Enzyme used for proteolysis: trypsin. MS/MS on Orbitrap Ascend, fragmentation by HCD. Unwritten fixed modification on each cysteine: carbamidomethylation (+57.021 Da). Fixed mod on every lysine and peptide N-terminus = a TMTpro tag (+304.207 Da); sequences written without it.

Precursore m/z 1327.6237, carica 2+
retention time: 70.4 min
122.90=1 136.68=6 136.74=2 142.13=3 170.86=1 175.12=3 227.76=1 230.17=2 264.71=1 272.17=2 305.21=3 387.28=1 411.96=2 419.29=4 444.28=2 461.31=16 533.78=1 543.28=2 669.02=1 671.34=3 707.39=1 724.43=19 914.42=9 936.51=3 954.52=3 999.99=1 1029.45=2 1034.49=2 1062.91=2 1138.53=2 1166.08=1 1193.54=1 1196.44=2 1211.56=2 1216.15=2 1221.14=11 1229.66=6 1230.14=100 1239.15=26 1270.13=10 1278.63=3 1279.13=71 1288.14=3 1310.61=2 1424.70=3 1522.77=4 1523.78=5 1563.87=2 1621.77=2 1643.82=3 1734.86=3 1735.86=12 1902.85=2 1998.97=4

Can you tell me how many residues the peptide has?
20 amino acid residues.

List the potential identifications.
RPPS[+79.9663]PDVIVLS[+79.9663]DNEQPSSPR
Reliability: very high

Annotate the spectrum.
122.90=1 [?] 136.68=6 [?] 136.74=2 [?] 142.13=3 [?] 170.86=1 [?] 175.12=3 [y(1)] 227.76=1 [?] 230.17=2 [?] 264.71=1 [?] 272.17=2 [y(2)] 305.21=3 [cleaved tag] 387.28=1 [?] 411.96=2 [?] 419.29=4 [?] 444.28=2 [?] 461.31=16 [b(1)] 533.78=1 [?] 543.28=2 [y(5)] 669.02=1 [?] 671.34=3 [y(6)] 707.39=1 [?] 724.43=19 [b(4)-H3PO4] 914.42=9 [y(8)] 936.51=3 [b(6)-H3PO4] 954.52=3 [?] 999.99=1 [?] 1029.45=2 [y(9)] 1034.49=2 [b(6)] 1062.91=2 [?] 1138.53=2 [?] 1166.08=1 [?] 1193.54=1 [?] 1196.44=2 [y(10)] 1211.56=2 [y(11)-H3PO4] 1216.15=2 [?] 1221.14=11 [?] 1229.66=6 [?] 1230.14=100 [?] 1239.15=26 [?] 1270.13=10 [?] 1278.63=3 [parent-H3PO4(2+)] 1279.13=71 [?] 1288.14=3 [?] 1310.61=2 [y(12)-H3PO4] 1424.70=3 [?] 1522.77=4 [y(14)-H3PO4] 1523.78=5 [y(14)-H3PO4 isotope] 1563.87=2 [?] 1621.77=2 [?] 1643.82=3 [?] 1734.86=3 [y(16)-H3PO4] 1735.86=12 [?] 1902.85=2 [?] 1998.97=4 [?]

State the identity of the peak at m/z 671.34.
The ion y(6) gives the peak at m/z 671.34; it corresponds to the last 6 residues (QPSSPR), charge 1+.

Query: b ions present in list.
b1 and b6.

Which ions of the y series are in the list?
y1, y2, y5, y6, y8, y9 and y10.